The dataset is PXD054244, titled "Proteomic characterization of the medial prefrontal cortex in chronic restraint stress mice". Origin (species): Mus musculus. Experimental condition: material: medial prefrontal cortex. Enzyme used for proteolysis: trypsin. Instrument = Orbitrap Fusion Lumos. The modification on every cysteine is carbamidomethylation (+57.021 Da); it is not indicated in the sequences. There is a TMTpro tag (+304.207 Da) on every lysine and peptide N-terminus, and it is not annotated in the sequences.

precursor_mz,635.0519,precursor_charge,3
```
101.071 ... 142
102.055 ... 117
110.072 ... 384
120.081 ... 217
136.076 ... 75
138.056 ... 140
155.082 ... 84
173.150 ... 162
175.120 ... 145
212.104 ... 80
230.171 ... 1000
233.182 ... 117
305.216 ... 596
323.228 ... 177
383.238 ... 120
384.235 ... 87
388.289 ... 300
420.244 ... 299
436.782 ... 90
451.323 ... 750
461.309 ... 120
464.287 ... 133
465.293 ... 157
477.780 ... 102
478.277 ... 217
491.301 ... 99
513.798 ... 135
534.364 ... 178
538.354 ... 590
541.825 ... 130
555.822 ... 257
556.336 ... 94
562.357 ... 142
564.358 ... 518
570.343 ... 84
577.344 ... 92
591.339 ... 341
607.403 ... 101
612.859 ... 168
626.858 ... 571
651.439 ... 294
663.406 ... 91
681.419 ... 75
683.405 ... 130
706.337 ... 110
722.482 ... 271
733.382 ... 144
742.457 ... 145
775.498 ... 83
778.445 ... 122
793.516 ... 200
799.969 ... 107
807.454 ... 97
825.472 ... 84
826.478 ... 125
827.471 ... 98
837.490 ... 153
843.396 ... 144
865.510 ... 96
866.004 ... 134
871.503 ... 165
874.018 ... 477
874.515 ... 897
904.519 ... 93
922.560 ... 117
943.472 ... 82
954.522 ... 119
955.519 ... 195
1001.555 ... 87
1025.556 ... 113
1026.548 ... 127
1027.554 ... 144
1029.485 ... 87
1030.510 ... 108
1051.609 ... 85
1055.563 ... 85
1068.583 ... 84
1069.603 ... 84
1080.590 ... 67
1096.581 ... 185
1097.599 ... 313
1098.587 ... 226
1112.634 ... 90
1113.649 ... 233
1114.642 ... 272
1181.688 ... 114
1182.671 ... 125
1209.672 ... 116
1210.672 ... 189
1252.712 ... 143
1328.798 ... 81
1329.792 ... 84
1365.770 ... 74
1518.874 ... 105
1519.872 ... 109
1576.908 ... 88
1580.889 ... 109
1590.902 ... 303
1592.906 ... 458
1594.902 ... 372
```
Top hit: DKEEAAISK (secure, 99%)
Calculated monoisotopic mass: 1902.1244 Da
Precursor mass error: +5.0 ppm
Matched intensity: 27%
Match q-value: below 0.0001
Source protein: Hamartin (Tsc1, Q9EP53)
Taxon: Mus musculus
Neutral mass: 1902.134 Da
Residues whose order the peaks leave open: none
Matched peaks: 102.055 [imm E]; 305.216 [whole tag]; 420.244 [b1]; 451.323 [y1]; 491.301 [b3²⁺]; 538.354 [y2]; 555.822 [b4²⁺]; 591.339 [b5²⁺]; 626.858 [b6²⁺]; 651.439 [y3]; 683.405 [b7²⁺]; 722.482 [y4]; 742.457 [y8²⁺]; 775.498 [y5-H2O]; 793.516 [y5]; 922.560 [y6]; 1051.609 [y7]; 1181.688 [b5]; 1252.712 [b6]
Probably mixed in: QGQDVAPPPNPVPQR (3+), giving 175.120 [y1]; 733.382 [b4]; 807.454 [y7]; 1001.555 [y9]; 1097.599 [b8]